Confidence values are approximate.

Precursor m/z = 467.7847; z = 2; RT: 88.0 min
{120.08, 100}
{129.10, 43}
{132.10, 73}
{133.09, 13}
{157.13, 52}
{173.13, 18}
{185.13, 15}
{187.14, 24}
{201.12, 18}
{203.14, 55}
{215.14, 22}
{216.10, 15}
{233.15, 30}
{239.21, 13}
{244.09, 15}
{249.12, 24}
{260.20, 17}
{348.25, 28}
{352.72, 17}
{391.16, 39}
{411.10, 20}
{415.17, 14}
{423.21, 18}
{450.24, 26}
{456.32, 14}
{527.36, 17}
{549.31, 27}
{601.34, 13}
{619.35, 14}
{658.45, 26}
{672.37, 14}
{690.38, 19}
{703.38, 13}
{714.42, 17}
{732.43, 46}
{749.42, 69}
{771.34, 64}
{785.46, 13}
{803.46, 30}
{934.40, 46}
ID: FTKEIIAL (45%); or FEKTILAL (25%); or none of these (30%)
The fragments do not clearly separate these candidates.
Assignments, assuming the first: {"120.08": "imm(F)", "132.10": "y1+", "185.13": "y2-H2O+", "203.14": "y2+", "249.12": "b2+", "601.34": "b5-H2O+", "619.35": "b5+", "714.42": "b6-H2O+", "732.43": "b6+", "785.46": "b7-H2O+", "803.46": "b7+"}

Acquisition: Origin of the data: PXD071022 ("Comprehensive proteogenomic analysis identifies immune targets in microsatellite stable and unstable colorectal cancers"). The sample analysed here came from Homo sapiens. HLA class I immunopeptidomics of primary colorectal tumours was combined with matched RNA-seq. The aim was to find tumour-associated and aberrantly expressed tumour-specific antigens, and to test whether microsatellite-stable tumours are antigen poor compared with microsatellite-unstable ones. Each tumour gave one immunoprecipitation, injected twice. Sample conditions: material: primary tumor tissue (colon); clinical group: colorectal adenocarcinoma; extract: HLA class I peptides (W6/32 immunoprecipitation). The analysis was done without digesting the sample with a protease. MS/MS acquired on Orbitrap Ascend.